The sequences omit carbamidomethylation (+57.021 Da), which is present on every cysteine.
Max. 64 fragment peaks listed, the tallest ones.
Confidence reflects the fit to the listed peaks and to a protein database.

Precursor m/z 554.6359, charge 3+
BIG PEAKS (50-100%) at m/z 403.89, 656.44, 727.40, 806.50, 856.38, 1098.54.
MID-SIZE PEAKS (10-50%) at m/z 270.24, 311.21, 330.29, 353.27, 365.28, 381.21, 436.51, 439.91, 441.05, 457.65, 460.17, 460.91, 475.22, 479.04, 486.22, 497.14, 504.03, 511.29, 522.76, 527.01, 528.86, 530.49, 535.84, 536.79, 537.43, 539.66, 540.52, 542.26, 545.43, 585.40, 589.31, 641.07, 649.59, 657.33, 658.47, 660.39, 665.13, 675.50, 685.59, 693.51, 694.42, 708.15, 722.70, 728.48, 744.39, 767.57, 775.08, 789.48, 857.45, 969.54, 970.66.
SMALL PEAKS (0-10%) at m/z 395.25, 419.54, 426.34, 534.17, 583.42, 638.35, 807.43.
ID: [Acetyl]-ATRDVAAELEKAFAK 0.99
Mods: acetylation on the N-terminus | Chemical formula: C73H120N20O24 | Intensity explained: 56% | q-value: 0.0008 | Stretches of unproven order: T2-D4, K11-A12, F13-K15
Interpreted peaks: 353.27: b3-H2O; 365.28: y3; 403.89: y7²⁺; 486.22: b4; 504.03: y9²⁺; 539.66: y10²⁺; 585.40: b5; 638.35: b6-H2O; 649.59: b12²⁺; 656.44: b6; 657.33: b6 13C; 675.50: y6-H2O; 693.51: y6; 694.42: y6 13C; 727.40: b7; 728.48: b7 13C; 775.08: y14²⁺; 806.50: y7; 807.43: y7 13C; 856.38: b8; 857.45: b8 13C; 969.54: b9; 1098.54: b10

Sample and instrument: Source species: Trypanosoma brucei. The study examines whether the Trypanosoma brucei zinc-finger protein UMSBP2 acts as a chromatin remodeler. Proteins binding UMSBP2 were captured from cell lysate on an affinity column carrying UMSBP2, eluted with high salt, separated by SDS-PAGE, and gel bands were identified by LC-MS/MS. Proteolysis was carried out with trypsin. Instrument and fragmentation method: LTQ Orbitrap, CID. MS2 resolution: low (0.5 m/z tolerance).